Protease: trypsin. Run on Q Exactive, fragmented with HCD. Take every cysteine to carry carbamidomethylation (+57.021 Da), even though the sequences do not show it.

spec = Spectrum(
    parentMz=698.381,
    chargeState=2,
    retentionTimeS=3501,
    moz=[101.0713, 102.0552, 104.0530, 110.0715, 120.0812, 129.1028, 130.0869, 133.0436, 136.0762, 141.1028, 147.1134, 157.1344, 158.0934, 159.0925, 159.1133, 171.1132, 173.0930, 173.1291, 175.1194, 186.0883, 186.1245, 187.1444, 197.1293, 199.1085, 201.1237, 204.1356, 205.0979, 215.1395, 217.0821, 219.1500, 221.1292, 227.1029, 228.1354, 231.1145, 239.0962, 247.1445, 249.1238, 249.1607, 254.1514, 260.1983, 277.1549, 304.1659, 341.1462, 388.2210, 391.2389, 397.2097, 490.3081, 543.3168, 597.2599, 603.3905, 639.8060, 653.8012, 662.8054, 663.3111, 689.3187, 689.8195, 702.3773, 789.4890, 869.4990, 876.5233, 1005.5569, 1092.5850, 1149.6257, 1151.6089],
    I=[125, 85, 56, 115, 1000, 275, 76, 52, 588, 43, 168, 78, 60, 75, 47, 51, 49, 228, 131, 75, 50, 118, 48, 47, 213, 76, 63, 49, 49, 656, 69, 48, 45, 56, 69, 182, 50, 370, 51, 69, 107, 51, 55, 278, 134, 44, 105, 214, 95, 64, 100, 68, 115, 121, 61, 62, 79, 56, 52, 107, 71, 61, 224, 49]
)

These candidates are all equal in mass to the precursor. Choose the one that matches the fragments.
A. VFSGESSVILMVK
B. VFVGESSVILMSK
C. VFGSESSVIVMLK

Result: C, VFGSESSVIVMLK. b and y ions matched: 8 for A, 3 for B and 12 for C.

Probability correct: 0.99
Assignments:
imm. F 120.0812
a2 219.1500
y1-H2O 129.1028
y11 1149.6257
b2 247.1445
y1 147.1134
y3 391.2389
y8 876.5233
y4 490.3081
imm. E 102.0552
y1-NH3 130.0869
y9 1005.5569
y2 260.1983
y5 603.3905
y10 1092.5850
y7 789.4890
imm. M 104.0530
b3 304.1659